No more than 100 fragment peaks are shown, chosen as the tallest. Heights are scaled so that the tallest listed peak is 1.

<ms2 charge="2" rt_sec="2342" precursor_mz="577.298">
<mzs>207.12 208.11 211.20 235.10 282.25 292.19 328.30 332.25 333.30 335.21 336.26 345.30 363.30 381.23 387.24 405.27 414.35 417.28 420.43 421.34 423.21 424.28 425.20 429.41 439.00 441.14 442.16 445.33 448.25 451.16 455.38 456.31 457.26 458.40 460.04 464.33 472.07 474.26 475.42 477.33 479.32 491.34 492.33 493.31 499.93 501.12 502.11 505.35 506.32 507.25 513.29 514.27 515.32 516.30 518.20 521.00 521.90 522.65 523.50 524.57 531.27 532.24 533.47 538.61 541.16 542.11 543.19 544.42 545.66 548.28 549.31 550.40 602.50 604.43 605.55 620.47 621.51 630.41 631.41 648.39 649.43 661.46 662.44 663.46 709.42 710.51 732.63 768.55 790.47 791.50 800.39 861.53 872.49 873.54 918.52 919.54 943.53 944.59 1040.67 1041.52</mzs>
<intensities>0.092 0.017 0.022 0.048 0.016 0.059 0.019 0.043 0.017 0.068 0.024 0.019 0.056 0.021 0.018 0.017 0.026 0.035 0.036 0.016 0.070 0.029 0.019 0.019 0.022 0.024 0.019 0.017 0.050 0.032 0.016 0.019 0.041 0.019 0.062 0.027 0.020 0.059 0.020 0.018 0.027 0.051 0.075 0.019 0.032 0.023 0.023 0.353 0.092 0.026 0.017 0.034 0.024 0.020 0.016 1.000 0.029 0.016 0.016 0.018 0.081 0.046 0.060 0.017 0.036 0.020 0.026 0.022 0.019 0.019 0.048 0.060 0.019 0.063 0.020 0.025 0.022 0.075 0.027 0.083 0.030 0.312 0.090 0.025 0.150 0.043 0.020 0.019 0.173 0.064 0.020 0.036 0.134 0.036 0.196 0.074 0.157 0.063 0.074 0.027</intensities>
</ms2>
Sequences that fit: {"IPAYFAASGEK": "confident"}
Chemical formula: C54H80N12O16; Theoretical neutral mass: 1152.5815 Da; Matched intensity: 33%; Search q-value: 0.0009; Species: Trypanosoma cruzi; Measured neutral mass: 1152.581 Da; Order not fixed by the main ion series: F5-A6, S8-K11
Peak labels:
211.20	b2
417.28	a4
420.43	y4
474.26	y5-NH3
475.42	y5-NH3 iso1
491.34	y5
521.00	y10++
709.42	y7
710.51	y7 iso1
872.49	y8
873.54	y8 iso1
943.53	y9
944.59	y9 iso1
1040.67	y10
1041.52	y10 iso1

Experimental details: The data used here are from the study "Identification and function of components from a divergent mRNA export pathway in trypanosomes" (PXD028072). Organism of origin: Trypanosoma cruzi Dm28c. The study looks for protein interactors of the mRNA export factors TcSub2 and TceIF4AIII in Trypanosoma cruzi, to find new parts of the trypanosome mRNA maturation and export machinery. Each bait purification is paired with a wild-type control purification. Experimental condition: strain: Dm28c; genotype: wild type. Proteins were digested with trypsin. Instrument of acquisition: LTQ Orbitrap XL ETD. The fragment scans are low resolution (about ±0.5 m/z).